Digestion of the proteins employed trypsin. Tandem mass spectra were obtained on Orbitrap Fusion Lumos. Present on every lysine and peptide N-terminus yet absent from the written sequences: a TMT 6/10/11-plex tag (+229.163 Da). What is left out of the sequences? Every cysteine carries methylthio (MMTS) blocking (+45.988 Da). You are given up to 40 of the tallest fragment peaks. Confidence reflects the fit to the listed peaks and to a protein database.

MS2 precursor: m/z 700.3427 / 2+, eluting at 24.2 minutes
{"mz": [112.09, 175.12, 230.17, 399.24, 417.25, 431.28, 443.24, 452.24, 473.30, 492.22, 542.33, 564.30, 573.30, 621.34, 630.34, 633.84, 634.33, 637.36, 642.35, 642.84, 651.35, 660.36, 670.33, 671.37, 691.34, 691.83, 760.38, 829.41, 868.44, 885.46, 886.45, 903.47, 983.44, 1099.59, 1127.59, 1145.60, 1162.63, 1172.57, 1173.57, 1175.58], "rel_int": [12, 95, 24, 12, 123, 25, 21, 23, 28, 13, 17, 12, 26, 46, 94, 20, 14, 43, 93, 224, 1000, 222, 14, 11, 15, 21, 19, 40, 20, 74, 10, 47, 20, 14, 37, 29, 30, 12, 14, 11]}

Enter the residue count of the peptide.
9 residues long.

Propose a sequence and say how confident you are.
#1 SRS[Phospho]EVDLER - 0.98

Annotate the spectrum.
  175.12 y1
  417.25 y3
  760.38 y6
  473.30 b2
  983.44 b6
  492.22 b6(2+)
  399.24 y3-H2O
  829.41 y7-H3PO4
  542.33 b3-H3PO4
  671.37 b4-H3PO4
  885.46 b6-H3PO4
  443.24 b6-H3PO4(2+)
  1127.59 b8-H3PO4
  564.30 b8-H3PO4(2+)
  651.35 precursor-H3PO4(2+)
  691.34 precursor-H2O(2+)
  691.83 precursor-NH3(2+)
  112.09 immonium R-NH3
  230.17 tag ion

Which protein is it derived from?
GMP reductase 1 (Gmpr, Q9DCZ1), residues 26 to 34.

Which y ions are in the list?
y1, y3 and y6.

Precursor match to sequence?
Theory gives m/z 700.3426; the error is then +0.1 ppm.

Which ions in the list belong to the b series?
b2 and b6.